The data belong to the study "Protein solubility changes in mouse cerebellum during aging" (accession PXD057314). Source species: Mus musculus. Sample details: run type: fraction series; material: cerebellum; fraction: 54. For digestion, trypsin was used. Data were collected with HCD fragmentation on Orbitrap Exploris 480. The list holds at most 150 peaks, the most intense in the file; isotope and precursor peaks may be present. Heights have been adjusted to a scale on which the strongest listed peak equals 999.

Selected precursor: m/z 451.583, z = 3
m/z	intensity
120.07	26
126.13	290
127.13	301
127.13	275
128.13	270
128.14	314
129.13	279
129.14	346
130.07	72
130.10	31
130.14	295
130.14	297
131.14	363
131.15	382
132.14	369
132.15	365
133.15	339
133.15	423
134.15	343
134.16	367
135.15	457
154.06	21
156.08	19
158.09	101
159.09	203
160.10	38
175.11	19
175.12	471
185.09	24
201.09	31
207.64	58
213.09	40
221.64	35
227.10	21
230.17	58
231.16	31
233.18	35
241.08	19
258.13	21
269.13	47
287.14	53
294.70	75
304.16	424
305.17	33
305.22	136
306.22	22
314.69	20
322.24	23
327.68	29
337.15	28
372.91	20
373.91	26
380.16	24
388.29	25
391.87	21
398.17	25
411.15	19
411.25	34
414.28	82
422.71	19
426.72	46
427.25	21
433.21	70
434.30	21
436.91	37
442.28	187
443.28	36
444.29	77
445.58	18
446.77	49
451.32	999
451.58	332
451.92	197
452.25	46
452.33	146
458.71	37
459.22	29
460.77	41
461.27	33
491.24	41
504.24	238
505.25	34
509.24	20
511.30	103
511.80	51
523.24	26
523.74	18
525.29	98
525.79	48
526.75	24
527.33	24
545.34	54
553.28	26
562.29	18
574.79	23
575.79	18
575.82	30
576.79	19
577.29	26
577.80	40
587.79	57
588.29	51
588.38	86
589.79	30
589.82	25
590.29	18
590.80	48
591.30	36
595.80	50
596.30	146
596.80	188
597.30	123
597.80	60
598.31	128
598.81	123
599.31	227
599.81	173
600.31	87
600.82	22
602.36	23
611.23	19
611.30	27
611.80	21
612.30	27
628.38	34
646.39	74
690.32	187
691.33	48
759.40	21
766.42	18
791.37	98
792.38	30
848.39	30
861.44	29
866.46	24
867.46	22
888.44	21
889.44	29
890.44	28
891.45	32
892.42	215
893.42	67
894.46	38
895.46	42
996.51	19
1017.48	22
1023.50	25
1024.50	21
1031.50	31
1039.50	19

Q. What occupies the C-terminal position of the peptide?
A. R, arginine.

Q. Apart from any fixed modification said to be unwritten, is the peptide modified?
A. Yes. Present: a TMTpro tag on the N-terminus.

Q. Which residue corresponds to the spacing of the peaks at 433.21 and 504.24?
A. The peaks are 71.03 apart, matching alanine (A) with residue mass 71.04.

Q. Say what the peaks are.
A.
175.12	y1 +R
304.16	y2 +E
433.21	y3 +E
504.24	y4 +A
690.32	y5 +W
791.37	y6 +T
892.42	y7 +T
231.16	b1^2 +(+304.21)-R
460.77	b5^2
525.29	b6^2 +E
589.82	b7^2 +E
158.09	y1-NH3
287.14	y2-NH3
337.15	y5-NH3^2
545.34	b2-NH3
646.39	b3-NH3
445.58	precursor-H2O^3
451.58	precursor^3
201.09	internal AE
258.13	internal WA
159.09	Imm-W
305.22	tag ion
126.13	reporter
127.13	reporter
127.13	reporter
128.13	reporter
128.14	reporter
129.13	reporter
129.14	reporter
130.14	reporter
130.14	reporter
131.14	reporter
131.15	reporter
132.14	reporter
132.15	reporter
133.15	reporter
133.15	reporter
134.15	reporter
134.16	reporter
135.15	reporter
160.10	Imm-W isotope
305.17	y2 isotope
306.22	tag ion isotope
451.92	precursor^3 isotope
452.25	precursor^3 2nd isotope
461.27	b5^2 isotope
505.25	y4 isotope
525.79	b6^2 isotope
691.33	y5 isotope
792.38	y6 isotope
893.42	y7 isotope

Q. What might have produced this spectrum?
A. (+304.21)-RTTWAEER - 99%